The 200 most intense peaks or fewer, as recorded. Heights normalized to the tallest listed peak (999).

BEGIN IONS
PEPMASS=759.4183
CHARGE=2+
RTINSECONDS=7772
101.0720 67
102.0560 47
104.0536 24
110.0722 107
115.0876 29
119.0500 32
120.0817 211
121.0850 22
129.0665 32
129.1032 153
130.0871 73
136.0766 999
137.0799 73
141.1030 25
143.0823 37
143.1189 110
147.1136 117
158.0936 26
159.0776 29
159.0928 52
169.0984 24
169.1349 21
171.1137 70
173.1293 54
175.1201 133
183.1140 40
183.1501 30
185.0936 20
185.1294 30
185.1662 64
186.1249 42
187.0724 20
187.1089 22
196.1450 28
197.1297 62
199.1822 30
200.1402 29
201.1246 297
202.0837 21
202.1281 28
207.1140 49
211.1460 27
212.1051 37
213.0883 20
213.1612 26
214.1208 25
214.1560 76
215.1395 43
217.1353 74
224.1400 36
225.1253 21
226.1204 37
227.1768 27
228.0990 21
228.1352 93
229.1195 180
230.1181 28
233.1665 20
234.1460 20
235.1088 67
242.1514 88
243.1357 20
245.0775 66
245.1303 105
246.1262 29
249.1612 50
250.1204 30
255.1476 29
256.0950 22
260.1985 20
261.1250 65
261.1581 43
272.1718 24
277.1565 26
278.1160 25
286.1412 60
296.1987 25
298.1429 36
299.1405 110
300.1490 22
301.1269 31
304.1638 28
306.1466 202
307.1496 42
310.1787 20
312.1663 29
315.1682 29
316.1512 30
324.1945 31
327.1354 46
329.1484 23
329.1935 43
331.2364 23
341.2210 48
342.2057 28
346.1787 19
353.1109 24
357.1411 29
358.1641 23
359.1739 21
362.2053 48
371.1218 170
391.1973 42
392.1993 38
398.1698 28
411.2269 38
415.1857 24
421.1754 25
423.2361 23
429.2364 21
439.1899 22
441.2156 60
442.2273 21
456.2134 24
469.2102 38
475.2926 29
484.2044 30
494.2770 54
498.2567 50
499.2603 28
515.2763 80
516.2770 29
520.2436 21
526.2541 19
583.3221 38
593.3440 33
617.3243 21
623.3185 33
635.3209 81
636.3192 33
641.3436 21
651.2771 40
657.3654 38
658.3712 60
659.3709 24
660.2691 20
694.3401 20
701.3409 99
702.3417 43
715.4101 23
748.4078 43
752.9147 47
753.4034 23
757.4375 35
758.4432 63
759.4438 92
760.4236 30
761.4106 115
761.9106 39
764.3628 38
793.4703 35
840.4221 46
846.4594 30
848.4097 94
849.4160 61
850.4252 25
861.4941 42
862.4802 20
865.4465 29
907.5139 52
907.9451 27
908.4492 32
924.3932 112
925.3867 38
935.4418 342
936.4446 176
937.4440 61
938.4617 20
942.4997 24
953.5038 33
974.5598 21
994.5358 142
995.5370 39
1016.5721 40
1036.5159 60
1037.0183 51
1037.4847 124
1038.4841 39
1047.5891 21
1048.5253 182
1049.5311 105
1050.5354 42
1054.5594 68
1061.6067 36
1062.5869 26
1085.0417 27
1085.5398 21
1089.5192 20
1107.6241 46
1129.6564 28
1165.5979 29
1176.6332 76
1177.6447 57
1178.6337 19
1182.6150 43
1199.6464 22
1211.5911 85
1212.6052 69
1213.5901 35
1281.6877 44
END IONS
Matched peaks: y1 +K 147.1136, y2 +Y 310.1787, y3 +T 411.2269, y4 +S 498.2567, y5 +H 635.3209, y6 +I 748.4078, y7 +L 861.4941, y9 +SL 1061.6067, y10 +D 1176.6332, b2 +DL 229.1195, b3 +I 342.2057, b10 1107.6241, y1-H2O 129.1032, y1-NH3 130.0871, b3-H2O 324.1945, b5-H2O 526.2541, a2 201.1246, int IDS-H2O 298.1429, int IDS 316.1512, int LIDS 429.2364, immonium H 110.0722, immonium Y 136.0766, immonium Y M+1 137.0799, a2 M+1 202.1281, y4 M+1 499.2603, y5 M+1 636.3192, y10 M+1 1177.6447
Best hit: DLIDSLLIHSTYK
Confidence in the match: 0.99
Formula: C69H112N16O22
Precursor mass error: +5.5 ppm
Backbone bonds with an ion: 10 of 12
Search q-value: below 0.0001
Protein match: Lanosterol 14-alpha demethylase (ERG11, P10613)
Location: 275-287
Organism: Candida albicans
Order taken from the database: D1-L2, S5-L6
Another precursor seems to contribute: AAYYISFGEWGPR/2 at m/z 758.87, with b2 143.0823, y1 175.1201, y2 272.1718, b3 306.1466, y3 329.1935, b4 469.2102, y4 515.2763, y6 701.3409, y7 848.4097, y8 935.4418, y9 1048.5253, y10 1211.5911

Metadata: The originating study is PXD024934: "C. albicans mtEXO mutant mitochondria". The biological source of the sample is Candida albicans. Sample details: material: isolated mitochondria; extract: FASP trypsin digest. Proteolysis: trypsin. Instrument: LTQ Orbitrap Elite, HCD.